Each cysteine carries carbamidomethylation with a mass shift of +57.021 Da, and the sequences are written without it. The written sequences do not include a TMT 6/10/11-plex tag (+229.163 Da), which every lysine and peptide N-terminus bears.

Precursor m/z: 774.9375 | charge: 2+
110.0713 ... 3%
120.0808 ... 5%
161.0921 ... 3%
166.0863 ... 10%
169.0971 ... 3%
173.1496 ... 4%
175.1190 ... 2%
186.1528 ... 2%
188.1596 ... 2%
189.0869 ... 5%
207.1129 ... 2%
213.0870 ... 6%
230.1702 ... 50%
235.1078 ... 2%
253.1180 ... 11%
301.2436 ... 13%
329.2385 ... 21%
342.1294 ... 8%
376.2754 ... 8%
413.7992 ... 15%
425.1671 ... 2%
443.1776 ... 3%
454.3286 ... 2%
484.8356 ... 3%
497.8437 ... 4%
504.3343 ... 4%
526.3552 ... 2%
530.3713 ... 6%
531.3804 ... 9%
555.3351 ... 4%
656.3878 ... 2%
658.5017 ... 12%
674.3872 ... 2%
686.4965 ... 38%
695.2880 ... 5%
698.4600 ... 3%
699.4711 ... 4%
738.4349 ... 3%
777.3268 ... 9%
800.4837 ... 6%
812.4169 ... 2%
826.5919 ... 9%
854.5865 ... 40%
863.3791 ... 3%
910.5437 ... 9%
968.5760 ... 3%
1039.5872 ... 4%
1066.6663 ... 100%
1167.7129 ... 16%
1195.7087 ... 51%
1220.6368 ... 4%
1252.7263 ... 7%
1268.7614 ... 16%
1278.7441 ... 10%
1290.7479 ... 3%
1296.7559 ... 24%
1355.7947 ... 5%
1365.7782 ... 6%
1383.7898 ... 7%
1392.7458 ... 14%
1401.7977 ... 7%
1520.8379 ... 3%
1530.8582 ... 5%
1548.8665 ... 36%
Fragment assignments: imm F = 120.0808, internal TS-CO = 161.0921, y1 = 166.0863, internal PA = 169.0971, internal TS = 189.0869, internal PD = 213.0870, tag ion = 230.1702, y2-H2O = 235.1078, y2 = 253.1180, a1 = 301.2436, b1 = 329.2385, internal PDE = 342.1294, internal PDET = 443.1776, internal KPA = 526.3552, a2 = 658.5017, b2 = 686.4965, y6 = 695.2880, a4 = 826.5919, b4 = 854.5865, y8 = 863.3791, b6 = 1066.6663, a7 = 1167.7129, b7 = 1195.7087, y9 = 1220.6368, a8 = 1268.7614, b8-H2O = 1278.7441, b8 = 1296.7559, a9 = 1355.7947, b9-H2O = 1365.7782, b9 = 1383.7898, precursor = 1548.8665
Candidate peptides:
1. VKPAPDETSF, probability 99%
Monoisotopic mass: 1547.8601 Da; Matched intensity: 77%; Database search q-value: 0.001; Source protein: Interleukin enhancer-binding factor 2 (ILF2, Q12905); Taxon: Homo sapiens; Neutral mass: 1547.860 Da; Cleavage: one end was not made by the enzyme

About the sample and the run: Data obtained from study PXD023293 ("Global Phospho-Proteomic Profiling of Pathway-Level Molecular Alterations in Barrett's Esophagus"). Species of origin: Homo sapiens. Recorded for this sample: material: esophageal biopsy; multiplexed: Barrett's esophagus, paired adjacent normal and non-Barrett's control biopsies. Proteins were subjected to digestion with trypsin. Analysis was carried out on Q Exactive HF-X. Fragments with a clear isotope pattern were recalculated as singly charged ions.